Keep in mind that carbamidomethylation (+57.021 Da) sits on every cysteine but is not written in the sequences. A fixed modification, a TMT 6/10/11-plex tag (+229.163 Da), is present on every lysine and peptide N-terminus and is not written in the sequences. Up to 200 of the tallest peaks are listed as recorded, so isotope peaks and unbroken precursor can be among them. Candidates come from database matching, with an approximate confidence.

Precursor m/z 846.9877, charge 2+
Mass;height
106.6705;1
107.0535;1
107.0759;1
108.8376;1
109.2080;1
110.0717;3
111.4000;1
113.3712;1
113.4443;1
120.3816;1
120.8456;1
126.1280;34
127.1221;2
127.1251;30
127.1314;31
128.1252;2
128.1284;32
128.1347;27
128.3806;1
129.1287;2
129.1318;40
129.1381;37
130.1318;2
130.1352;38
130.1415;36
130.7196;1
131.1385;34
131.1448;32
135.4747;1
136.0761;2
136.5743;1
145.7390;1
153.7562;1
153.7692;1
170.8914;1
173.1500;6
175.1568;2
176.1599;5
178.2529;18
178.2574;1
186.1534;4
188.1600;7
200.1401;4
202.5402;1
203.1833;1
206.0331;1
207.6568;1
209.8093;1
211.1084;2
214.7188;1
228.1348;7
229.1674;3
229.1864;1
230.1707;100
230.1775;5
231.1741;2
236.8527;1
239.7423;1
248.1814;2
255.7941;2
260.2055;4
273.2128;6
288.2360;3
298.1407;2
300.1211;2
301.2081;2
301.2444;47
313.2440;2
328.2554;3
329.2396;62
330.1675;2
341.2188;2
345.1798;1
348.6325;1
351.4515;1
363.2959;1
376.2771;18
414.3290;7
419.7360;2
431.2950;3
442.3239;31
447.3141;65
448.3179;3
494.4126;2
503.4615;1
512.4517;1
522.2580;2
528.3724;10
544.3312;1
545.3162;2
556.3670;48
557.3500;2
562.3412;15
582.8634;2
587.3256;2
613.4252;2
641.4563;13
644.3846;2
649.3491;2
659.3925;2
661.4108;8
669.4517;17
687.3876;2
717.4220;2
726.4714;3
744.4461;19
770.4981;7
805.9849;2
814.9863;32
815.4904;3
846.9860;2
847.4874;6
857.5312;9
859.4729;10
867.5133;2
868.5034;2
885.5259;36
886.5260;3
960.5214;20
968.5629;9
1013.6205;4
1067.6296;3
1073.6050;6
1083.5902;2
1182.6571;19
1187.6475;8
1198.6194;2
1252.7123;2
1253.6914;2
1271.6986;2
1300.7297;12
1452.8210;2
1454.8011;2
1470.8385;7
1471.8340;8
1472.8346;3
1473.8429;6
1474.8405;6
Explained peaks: 230.1707 intact tag; 447.3141 y2+; 329.2396 b1+; 556.3670 b3+; 301.2444 a1+; 129.1318 tag reporter; 130.1352 tag reporter; 129.1381 tag reporter; 885.5259 b6+; 130.1415 tag reporter; 126.1280 tag reporter; 131.1385 tag reporter; 131.1448 tag reporter; 128.1284 tag reporter; 814.9863 precursor-CH4SO++; 442.3239 b2+; 127.1314 tag reporter; 127.1251 tag reporter; 128.1347 tag reporter; 960.5214 y7-CH4SO+; 744.4461 y5-CH4SO+; 1182.6571 b9-CH4SO+; 376.2771 y1+; 669.4517 b4+; 562.3412 y3+; 641.4563 a4+; 1300.7297 y10-CH4SO+; 528.3724 a3+; 859.4729 y6-CH4SO+; 968.5629 b7-CH4SO+; 857.5312 a6+; 661.4108 y4+; 1187.6475 y9-CH4SO+; 770.4981 b5+; 414.3290 a2+; 228.1348 IN internal; 1073.6050 y8-CH4SO+; 200.1401 IN-CO internal; 1067.6296 b8-CH4SO+; 815.4904 precursor-CH4SO++ M+1; 886.5260 b6+ M+1; 448.3179 y2+ M+1; 129.1287 tag reporter; 867.5133 b6-H2O+; 868.5034 b6-NH3+; 231.1741 intact tag M+1; 127.1221 tag reporter; 644.3846 y4-NH3+; 128.1252 tag reporter; 846.9860 precursor++; 1253.6914 b10-CH4SO+; 545.3162 y3-NH3+; 341.2188 INI internal; 330.1675 ITD internal; 130.1318 tag reporter; 544.3312 y3-H2O+
Interpretation: VINITDM[+15.9949]VDAK, 0.99
Elemental formula: C68[13C]8H131N15[15N]2O23S
Share of listed intensity explained: 84%
Bonds covered: 10 of 10
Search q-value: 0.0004
Species: Desulfitobacterium hafniense
Observed mass: 1691.961 Da

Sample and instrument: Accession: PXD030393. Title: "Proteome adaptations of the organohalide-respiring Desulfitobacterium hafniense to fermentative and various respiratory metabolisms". The sample was sourced from Desulfitobacterium hafniense DCB-2. Sample details: strain: DCB-2; material: cells; extract: OFF-Gel peptide fraction; fraction: 01. Digested with trypsin. Acquired on Orbitrap Fusion Lumos with HCD.